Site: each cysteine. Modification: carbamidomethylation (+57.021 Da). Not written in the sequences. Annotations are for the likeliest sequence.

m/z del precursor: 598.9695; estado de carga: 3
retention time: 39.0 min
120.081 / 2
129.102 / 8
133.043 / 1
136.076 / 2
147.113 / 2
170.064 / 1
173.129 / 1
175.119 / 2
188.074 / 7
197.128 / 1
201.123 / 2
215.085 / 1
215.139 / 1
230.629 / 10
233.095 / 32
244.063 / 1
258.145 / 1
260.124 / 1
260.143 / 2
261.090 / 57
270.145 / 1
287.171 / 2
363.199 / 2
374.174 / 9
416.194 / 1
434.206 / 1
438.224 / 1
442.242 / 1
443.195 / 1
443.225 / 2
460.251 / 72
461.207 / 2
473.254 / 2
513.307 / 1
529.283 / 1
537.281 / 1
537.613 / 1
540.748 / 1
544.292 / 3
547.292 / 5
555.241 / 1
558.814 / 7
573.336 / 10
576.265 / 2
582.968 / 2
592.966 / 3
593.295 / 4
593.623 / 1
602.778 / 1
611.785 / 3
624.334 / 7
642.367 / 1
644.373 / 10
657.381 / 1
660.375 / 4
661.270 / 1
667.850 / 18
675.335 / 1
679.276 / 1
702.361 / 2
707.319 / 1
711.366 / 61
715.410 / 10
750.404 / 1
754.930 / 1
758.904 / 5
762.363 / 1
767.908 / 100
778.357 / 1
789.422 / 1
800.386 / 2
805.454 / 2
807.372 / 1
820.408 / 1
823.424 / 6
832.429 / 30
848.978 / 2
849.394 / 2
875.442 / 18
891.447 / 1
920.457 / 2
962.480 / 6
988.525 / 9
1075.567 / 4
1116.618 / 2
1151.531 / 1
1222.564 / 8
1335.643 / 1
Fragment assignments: y14++ (767.908), y4 (460.251), y13++ (711.366), b2 (261.090), a2 (233.095), y15++ (832.429), y12++ (667.850), y8 (875.442), y6 (644.373), y7 (715.410), y5 (573.336), y4++ (230.629), y9 (988.525), b3 (374.174), b11 (1222.564), y10++ (558.814), y11++ (624.334), y15-H2O++ (823.424), y14-H2O++ (758.904), precursor-NH3+++ (593.295), b11++ (611.785), precursor-H2O+++ (592.966), y13-H2O++ (702.361), b4 (461.207), y4-NH3 (443.225), b10++ (576.265), y10 (1116.618), LS internal (201.123), b8 (920.457), y1 (175.119), y3 (363.199), MK internal (260.143), KICA internal (473.254), y5++ (287.171), LS-CO internal (173.129), SSMK internal (434.206), y4-H2O (442.242), b6 (679.276), b6-H2O (661.270), b12 (1335.643), ICAA internal (416.194), b10 (1151.531), b9++ (540.748), y8++ (438.224), b11-H2O++ (602.778), b4-H2O (443.195), b7 (807.372), immonium C(cam) (133.043)
Top candidate: MELSSMKICAAIPTSR (secure, 99%)
PTMs: only the fixed ones
Molecular formula: C74H131N21O24S3
Error: +1.6 ppm
Matched intensity: 86%
Cleavages seen: 14 of 15
Measured neutral mass: 1793.887 Da
Residues the ladder does not order: T14-S15

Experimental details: Sample conditions: run type: standard. How were the ions fragmented? By HCD. Origin: chemical peptide synthesis.